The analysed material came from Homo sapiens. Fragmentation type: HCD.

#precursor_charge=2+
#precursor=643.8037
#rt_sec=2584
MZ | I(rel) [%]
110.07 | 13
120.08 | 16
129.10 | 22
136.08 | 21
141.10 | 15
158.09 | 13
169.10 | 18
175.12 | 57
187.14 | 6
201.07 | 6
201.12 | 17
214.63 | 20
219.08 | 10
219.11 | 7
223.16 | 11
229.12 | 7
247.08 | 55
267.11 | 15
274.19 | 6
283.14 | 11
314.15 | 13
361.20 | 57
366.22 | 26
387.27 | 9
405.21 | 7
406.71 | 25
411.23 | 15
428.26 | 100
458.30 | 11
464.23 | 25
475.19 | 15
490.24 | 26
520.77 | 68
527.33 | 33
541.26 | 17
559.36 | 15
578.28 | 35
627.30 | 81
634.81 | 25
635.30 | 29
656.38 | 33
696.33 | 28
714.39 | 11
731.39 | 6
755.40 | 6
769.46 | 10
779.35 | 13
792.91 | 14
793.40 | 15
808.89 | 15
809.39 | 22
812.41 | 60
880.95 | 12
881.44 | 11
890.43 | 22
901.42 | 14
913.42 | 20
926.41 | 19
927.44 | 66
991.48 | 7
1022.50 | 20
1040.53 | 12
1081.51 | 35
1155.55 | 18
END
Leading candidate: MDIDGKHEWR
ID confidence: 0.99
Also possible: -
Elemental formula: C55H83N17O17S; Calculated mass: 1285.5874 Da; Error: +4.3 ppm; Explained intensity: 48%; Protein match: VIP36-like protein (LMAN2L, Q9H0V9); Organism: Homo sapiens; Precursor neutral mass: 1285.593 Da; Residues the ladder does not order: none
Peak assignments:
110.07	immonium H
158.09	y1-17
175.12	y1
201.12	internal DI-28
219.08	a2
229.12	internal DI
247.08	b2
361.20	y2
406.71	y6^2
464.23	y7^2
475.19	b4
490.24	y3
520.77	y8^2
578.28	y9^2
627.30	y4
755.40	y5
779.35	b7-18
812.41	y6
926.41	b8
927.44	y7
1040.53	y8
1155.55	y9